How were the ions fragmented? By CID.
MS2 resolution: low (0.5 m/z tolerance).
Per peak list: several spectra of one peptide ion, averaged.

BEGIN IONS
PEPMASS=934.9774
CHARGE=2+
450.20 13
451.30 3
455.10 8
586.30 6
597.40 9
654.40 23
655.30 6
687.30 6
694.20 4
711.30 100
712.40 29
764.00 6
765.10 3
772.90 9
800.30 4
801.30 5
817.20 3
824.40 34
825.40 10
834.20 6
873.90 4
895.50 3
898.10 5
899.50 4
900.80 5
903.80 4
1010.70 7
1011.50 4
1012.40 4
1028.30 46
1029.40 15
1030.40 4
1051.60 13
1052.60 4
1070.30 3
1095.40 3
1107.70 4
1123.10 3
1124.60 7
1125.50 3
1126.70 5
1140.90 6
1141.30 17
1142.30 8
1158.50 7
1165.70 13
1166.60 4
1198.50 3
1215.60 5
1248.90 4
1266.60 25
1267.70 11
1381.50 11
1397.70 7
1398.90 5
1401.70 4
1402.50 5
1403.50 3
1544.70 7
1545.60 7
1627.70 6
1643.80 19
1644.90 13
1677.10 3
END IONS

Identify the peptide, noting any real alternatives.
QPVFMTNNLIGGFFQR
Posterior probability: 99%

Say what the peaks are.
450.20 = y3, 451.30 = y3 13C, 455.10 = b4-NH3, 586.30 = b5-NH3, 597.40 = y4, 654.40 = y5, 655.30 = y5 13C, 687.30 = b6-NH3, 694.20 = y6-NH3, 711.30 = y6, 712.40 = y6 13C, 772.90 = y13^2, 800.30 = b7-H2O, 801.30 = b7-NH3, 824.40 = y7, 825.40 = y7 13C, 1051.60 = y9, 1052.60 = y9 13C, 1158.50 = b10, 1165.70 = y10, 1166.60 = y10 13C, 1198.50 = b11-NH3, 1215.60 = b11, 1266.60 = y11, 1267.70 = y11 13C, 1397.70 = y12, 1401.70 = b13-H2O, 1544.70 = y13, 1545.60 = y13 13C, 1643.80 = y14, 1644.90 = y14 13C

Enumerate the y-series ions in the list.
y3, y4, y5, y6, y7, y9, y10, y11, y12, y13 and y14.

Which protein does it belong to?
Elongation factor 1-gamma (tef3, P40921), residues 309 to 324.

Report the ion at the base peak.
Identity of m/z 711.30: y6 - the last 6 residues (GGFFQR), charge 1+.

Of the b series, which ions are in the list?
b10 and b11.